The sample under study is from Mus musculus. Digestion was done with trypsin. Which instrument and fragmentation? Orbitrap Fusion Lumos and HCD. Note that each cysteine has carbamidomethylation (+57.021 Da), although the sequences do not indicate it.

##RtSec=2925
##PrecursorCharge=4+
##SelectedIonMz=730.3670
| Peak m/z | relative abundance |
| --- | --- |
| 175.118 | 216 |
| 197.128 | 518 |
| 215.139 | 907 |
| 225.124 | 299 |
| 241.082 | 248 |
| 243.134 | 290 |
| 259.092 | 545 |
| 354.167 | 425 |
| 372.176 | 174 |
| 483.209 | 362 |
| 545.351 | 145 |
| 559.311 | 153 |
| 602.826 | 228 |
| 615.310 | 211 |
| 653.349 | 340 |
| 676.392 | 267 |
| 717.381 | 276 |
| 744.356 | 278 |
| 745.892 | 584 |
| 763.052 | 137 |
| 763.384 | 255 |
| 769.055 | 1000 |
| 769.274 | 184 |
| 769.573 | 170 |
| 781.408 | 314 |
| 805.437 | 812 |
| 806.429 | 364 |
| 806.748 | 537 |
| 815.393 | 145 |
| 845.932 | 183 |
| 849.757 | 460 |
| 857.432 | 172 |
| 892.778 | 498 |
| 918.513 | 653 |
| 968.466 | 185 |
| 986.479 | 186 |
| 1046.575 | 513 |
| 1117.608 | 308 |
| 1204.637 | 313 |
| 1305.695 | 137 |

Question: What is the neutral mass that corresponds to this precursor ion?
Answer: 2917.439 Da. Working: subtract the proton mass 1.00728 from the m/z, then multiply by 4.

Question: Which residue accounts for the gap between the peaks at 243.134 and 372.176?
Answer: Measured gap 129.042 versus residue mass 129.043: a match to glutamate (E).

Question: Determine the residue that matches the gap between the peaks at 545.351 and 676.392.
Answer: The step is 131.041; methionine (M) has residue mass 131.040 and matches it.

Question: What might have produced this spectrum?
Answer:
- ELEEISERLEEAGGATSAQIEMNKKR, probability 99%

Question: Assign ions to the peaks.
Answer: {"175.118": "y1", "215.139": "a2", "225.124": "b2-H2O", "241.082": "internal-EE-H2O", "243.134": "b2", "259.092": "internal-EE", "354.167": "b3-H2O", "372.176": "b3", "483.209": "b4-H2O", "545.351": "y4", "559.311": "y9^2", "602.826": "y10^2", "653.349": "y11^2", "676.392": "y5", "717.381": "y13^2", "745.892": "y14^2", "769.055": "y21^3", "781.408": "y15^2", "805.437": "y6", "806.748": "y22^3", "845.932": "y16^2", "849.757": "y23^3", "892.778": "y24^3", "918.513": "y7", "968.466": "b8-H2O", "986.479": "b8", "1046.575": "y8", "1117.608": "y9", "1204.637": "y10", "1305.695": "y11"}

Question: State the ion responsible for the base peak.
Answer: At m/z 769.055 the ion is y21^3, which denotes the last 21 residues (SERLEEAGGATSAQIEMNKKR), charge 3+.